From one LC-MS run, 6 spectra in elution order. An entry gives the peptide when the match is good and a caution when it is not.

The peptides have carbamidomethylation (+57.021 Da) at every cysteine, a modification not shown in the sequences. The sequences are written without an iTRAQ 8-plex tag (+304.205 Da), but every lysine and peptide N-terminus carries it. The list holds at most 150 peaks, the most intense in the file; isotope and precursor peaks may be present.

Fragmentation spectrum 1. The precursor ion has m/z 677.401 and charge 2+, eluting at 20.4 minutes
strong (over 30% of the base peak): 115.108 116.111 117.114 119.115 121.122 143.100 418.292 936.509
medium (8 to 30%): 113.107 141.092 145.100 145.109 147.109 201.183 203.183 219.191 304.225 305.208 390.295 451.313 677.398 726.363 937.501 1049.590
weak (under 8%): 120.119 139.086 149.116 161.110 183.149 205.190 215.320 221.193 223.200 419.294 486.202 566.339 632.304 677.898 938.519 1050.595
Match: none found
Observed mass: 1352.787 Da

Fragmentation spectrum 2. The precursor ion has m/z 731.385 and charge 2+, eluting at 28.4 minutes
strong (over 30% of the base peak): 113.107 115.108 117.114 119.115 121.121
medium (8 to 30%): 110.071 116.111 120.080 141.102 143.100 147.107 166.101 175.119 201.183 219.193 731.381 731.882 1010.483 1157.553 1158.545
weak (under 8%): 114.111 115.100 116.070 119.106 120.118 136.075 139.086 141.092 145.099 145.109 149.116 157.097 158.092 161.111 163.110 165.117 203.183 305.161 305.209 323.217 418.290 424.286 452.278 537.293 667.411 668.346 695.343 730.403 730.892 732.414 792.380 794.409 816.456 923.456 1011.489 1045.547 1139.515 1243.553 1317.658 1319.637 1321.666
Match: unidentified
Observed mass: 1460.755 Da

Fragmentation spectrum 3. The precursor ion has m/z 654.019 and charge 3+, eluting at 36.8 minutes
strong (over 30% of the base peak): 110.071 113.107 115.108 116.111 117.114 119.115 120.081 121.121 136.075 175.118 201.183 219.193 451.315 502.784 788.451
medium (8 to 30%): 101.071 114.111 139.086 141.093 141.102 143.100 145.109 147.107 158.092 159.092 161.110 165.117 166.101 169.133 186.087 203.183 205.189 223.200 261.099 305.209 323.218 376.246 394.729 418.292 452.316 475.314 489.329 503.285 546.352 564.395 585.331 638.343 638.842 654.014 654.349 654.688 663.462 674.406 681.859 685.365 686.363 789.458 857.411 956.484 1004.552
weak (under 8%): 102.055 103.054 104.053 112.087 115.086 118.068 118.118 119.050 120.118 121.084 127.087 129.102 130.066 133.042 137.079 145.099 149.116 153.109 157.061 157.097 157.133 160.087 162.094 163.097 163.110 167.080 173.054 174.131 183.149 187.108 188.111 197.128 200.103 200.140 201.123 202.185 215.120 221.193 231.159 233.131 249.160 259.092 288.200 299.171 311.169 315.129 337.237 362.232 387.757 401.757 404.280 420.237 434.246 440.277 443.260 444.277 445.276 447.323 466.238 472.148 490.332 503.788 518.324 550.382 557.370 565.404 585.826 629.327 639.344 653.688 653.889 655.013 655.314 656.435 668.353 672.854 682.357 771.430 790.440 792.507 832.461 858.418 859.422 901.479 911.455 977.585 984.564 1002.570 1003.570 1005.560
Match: RIVESDVGDSFYIR
Posterior probability: 90%
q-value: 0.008
Observed mass: 1959.035 Da
Interpreted peaks:
ion	m/z
reporter	113.107
reporter	115.108
reporter	117.114
reporter	119.115
reporter	116.111
reporter	121.121
b6(2+)	502.784
imm. Y	136.075
y1	175.118
precursor(3+) 13C	654.349
precursor(3+)	654.014
precursor(3+) 13C2	654.688
y5	685.365
b6(2+) 13C	503.285
whole tag	305.209
y7	857.411
b9(2+) 13C	638.842
b6	1004.552
reporter	114.111
y5 13C	686.363
b10(2+)	681.859
y8	956.484
y1-NH3	158.092
b9(2+)	638.343
b9(2+) 13C2	639.344
b1(2+)	231.159
b6(2+) 13C2	503.788
imm. E	102.055
b10(2+) 13C	682.357
y7 13C	858.418
b10-H2O(2+)	672.854
y2	288.200
b2-NH3	557.370
imm. Y 13C	137.079
imm. R-NH3	112.087
b4(2+)	401.757
b6 13C	1005.560
reporter	118.118
y7 13C2	859.422
reporter	120.118
b3-NH3	656.435
b3(2+)	337.237

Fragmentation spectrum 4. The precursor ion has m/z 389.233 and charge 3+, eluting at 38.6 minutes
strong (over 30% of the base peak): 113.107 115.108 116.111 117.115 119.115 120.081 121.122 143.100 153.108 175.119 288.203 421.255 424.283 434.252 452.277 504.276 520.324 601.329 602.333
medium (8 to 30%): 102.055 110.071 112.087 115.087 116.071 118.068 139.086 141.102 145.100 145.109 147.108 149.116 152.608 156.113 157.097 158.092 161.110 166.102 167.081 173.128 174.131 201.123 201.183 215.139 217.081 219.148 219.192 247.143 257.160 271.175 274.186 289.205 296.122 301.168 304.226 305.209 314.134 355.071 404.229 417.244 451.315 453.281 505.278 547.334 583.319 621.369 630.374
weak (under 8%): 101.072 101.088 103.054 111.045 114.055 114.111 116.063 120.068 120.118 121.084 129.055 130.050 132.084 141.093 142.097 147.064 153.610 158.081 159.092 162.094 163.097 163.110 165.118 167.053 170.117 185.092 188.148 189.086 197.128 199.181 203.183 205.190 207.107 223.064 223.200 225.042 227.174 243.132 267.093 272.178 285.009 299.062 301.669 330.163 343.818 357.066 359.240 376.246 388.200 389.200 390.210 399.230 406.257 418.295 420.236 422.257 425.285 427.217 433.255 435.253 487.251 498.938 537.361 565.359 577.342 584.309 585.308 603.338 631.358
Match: FLPSELR
Posterior probability: 95%
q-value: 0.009
Observed mass: 1164.677 Da
Interpreted peaks:
ion	m/z
b1	452.277
y1	175.119
reporter	116.111
reporter	113.107
reporter	121.122
y5	601.329
reporter	117.115
y2	288.203
reporter	115.108
reporter	119.115
y4	504.276
a1	424.283
y5 13C	602.333
b1 13C	453.281
y1-NH3	158.092
y4 13C	505.278
y2-NH3	271.175
int PSE-H2O	296.122
imm. R-NH3	112.087
int PSE	314.134
y2 13C	289.205
imm. E	102.055
y3	417.244
y5-H2O	583.319
y5(2+)	301.168
y5-NH3	584.309
reporter	114.111
a1 13C	425.285
int SEL	330.163
int LPSE	427.217
b2	565.359
y2-NH3 13C	272.178
y5(2+) 13C	301.669
y3-H2O	399.230
y5-NH3 13C	585.308
y4-NH3	487.251
y5 13C2	603.338
reporter	120.118

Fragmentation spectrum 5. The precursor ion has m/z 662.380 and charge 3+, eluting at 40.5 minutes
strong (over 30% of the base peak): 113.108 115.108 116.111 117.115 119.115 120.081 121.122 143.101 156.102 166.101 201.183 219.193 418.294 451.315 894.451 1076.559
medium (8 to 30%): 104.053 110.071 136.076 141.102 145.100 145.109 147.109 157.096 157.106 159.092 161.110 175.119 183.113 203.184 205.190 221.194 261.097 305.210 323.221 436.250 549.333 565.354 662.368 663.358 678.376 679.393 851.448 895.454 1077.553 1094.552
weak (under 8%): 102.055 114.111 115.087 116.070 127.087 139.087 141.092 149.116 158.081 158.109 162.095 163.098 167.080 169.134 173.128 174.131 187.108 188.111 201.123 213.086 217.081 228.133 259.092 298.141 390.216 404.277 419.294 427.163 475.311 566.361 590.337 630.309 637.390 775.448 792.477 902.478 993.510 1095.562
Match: no confident match
Observed mass: 1984.118 Da

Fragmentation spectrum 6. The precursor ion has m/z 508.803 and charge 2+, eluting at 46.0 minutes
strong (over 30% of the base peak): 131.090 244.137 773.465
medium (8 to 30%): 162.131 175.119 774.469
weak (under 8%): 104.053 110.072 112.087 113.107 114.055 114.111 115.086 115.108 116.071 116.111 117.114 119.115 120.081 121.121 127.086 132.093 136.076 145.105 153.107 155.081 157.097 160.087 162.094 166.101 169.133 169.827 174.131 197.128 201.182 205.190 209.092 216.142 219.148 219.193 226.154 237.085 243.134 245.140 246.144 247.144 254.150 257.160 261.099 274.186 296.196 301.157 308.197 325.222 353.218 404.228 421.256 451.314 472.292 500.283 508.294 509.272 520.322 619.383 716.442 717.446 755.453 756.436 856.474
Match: no confident match
Observed mass: 1015.591 Da

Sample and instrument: Peptides were produced with trypsin as the protease. Instrument of acquisition: Q Exactive.